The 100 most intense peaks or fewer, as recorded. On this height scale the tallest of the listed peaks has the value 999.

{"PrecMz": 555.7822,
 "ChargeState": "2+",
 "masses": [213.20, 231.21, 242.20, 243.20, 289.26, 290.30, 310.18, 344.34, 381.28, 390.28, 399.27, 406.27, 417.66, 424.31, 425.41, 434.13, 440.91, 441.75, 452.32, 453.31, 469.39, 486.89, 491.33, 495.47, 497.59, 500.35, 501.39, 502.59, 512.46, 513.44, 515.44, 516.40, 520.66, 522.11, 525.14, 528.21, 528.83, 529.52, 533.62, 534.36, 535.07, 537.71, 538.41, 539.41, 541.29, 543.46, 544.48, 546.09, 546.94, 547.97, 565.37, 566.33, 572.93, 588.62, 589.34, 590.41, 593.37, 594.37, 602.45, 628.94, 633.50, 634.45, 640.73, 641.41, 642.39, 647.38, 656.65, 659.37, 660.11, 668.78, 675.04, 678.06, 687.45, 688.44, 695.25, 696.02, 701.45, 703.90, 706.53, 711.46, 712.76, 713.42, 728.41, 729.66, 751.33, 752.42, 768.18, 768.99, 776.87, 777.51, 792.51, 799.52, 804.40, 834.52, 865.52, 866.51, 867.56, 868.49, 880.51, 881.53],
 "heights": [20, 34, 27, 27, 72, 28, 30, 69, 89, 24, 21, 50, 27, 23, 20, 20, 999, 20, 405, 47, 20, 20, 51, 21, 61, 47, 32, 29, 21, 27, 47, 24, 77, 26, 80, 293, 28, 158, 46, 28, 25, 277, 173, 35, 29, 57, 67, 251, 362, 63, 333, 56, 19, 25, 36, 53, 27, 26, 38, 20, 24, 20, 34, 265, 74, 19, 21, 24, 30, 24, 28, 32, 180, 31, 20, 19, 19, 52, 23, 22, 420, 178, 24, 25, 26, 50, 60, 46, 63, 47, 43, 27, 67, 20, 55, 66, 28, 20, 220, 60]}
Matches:
  ETPAFLYNR, 0.99
Modifications: none
Chemical formula: C51H75N13O15
Monoisotopic mass: 1109.5506 Da
Share of listed intensity explained: 44%
Bonds covered: 5 of 8
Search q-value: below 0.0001
Residues the ladder does not order: E1-T2, P3-A4, N8-R9
Peak labels: y2 289.26, y3 452.32, y4 565.37, y7 880.51, y7²⁺ 440.91, b2 231.21, b4 399.27, b6 659.37, b2-H2O 213.20, b3-H2O 310.18, b4-H2O 381.28, b5-H2O 528.21, b6-H2O 641.41, precursor-H2O²⁺ 546.94, y3 M+1 453.31, y4 M+1 566.33, b6-H2O M+1 642.39, y7 M+1 881.53

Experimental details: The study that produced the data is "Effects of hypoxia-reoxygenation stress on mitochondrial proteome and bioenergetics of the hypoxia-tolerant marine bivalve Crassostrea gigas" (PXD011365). Species sampled: Magallana gigas. Sample details: material: gill mitochondria; extract: phosphoprotein-enriched mitochondrial proteins. Proteolysis was carried out with trypsin. Fragment m/z values are accurate only to about 0.5.